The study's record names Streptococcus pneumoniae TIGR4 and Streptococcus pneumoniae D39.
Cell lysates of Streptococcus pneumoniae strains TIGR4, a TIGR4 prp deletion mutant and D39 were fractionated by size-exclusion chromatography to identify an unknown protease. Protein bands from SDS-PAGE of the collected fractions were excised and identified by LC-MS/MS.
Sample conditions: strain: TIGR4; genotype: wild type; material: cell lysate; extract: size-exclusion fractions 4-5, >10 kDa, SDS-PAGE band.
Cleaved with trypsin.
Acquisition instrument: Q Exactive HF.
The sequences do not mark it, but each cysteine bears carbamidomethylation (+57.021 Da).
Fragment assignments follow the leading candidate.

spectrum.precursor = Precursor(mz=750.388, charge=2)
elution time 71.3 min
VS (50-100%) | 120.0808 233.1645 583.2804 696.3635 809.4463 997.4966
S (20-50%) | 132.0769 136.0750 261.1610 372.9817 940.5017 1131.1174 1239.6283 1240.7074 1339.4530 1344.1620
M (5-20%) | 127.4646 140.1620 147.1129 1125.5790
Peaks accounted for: y5 583.2804; y6 696.3635; y7 809.4463; y8 940.5017; y9 997.4966; y10 1125.5790; y11 1239.6283; b2 261.1610; a2 233.1645; imm. F 120.0808; imm. Y 136.0750
Top hit: LFNQGMILGTSYR [firm]
Monoisotopic mass: 1498.7602 Da
Share of listed intensity explained: 77%
Cleavages seen: 7 of 12
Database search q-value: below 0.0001
Taxon: Streptococcus pneumoniae
Neutral mass: 1498.761 Da
Order not shown by the fragments: L1-F2, G9-R13